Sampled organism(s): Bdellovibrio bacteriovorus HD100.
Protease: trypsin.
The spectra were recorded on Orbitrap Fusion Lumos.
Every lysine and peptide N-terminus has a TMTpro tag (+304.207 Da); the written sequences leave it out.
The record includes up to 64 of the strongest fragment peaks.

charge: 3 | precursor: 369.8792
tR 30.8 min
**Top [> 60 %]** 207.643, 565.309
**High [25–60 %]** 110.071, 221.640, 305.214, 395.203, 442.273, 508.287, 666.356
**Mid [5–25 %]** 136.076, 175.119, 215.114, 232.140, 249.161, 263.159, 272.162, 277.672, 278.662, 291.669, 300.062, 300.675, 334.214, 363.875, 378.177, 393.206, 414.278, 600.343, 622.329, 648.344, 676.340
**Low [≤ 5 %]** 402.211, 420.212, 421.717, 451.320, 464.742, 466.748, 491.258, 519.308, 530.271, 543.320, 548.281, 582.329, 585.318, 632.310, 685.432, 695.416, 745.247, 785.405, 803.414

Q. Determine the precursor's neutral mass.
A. Result 1106.616 Da; calc: (m/z − 1.00728) × 3.

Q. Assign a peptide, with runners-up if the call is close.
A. HTGLYGR
Assignment confidence: 99%

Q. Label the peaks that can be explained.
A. 565.309: y5; 395.203: y3; 442.273: b1; 221.640: b1(2+); 666.356: y6; 110.071: H immonium; 508.287: y4; 305.214: cleaved tag; 363.875: precursor-H2O(3+); 291.669: b3-H2O(2+); 414.278: a1; 136.076: Y immonium; 378.177: y3-NH3; 175.119: y1; 232.140: y2; 263.159: b2-H2O(2+); 272.162: b2(2+); 215.114: y2-NH3; 300.675: b3(2+); 648.344: y6-H2O; 600.343: b3; 491.258: y4-NH3; 582.329: b3-H2O; 548.281: y5-NH3; 543.320: b2; 695.416: b4-H2O

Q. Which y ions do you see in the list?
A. y1, y2, y3, y4, y5 and y6.